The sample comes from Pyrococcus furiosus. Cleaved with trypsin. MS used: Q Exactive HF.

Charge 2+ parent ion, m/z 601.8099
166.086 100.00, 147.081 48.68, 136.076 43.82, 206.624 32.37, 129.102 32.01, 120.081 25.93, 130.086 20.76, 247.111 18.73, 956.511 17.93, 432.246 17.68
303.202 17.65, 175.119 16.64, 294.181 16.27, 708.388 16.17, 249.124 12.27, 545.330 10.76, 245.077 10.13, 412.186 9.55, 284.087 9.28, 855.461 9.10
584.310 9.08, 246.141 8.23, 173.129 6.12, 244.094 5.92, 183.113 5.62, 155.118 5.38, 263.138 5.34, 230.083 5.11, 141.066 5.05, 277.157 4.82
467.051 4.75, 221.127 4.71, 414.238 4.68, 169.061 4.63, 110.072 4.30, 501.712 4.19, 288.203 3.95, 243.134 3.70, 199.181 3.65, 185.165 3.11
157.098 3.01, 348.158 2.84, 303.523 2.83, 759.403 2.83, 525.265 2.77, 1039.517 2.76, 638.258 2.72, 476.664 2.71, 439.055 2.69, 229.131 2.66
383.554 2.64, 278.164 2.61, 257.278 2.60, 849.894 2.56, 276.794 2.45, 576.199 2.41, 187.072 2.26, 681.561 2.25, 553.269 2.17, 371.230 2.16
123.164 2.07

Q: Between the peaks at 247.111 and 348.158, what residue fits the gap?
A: A difference of 101.047 is observed; it matches threonine (T), residue mass 101.048.

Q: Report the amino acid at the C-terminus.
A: It is lysine (K).

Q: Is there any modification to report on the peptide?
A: Yes. Reportable: oxidation on M2.

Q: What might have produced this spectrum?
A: VM[+15.9949]TFYIEGVK (confident)

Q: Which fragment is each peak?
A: immonium F at 120.081, y1-H2O+ at 129.102, y1-NH3+ at 130.086, immonium Y at 136.076, b2-CH4SO+ at 183.113, b2+ at 247.111, y3+ at 303.202, b3+ at 348.158, int TFY at 412.186, y4-H2O+ at 414.238, y4+ at 432.246, y5+ at 545.330, int FYIE at 553.269, y6+ at 708.388, y7+ at 855.461, y8+ at 956.511